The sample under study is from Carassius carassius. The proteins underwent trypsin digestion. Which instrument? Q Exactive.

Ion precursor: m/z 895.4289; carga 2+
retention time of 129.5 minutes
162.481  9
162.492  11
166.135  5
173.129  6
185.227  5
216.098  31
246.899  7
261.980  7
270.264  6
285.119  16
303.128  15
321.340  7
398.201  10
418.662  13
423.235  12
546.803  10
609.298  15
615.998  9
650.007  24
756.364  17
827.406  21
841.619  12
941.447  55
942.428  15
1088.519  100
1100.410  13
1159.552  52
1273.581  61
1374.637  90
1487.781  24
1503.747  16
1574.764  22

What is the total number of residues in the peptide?
Residues: 16.

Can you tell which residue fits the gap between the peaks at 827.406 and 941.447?
That is a gap of 114.041, so it matches asparagine (N) (residue mass 114.043).

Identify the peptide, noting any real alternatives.
- SQSLTNAFNAFGETFR: 99%

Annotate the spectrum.
216.098 -> b2, 285.119 -> b3-H2O, 303.128 -> b3, 398.201 -> b4-H2O, 423.235 -> y3, 609.298 -> y5, 756.364 -> y6, 827.406 -> y7, 941.447 -> y8, 1088.519 -> y9, 1159.552 -> y10, 1273.581 -> y11, 1374.637 -> y12, 1574.764 -> y14

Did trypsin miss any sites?
There are none.

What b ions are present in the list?
b2 and b3.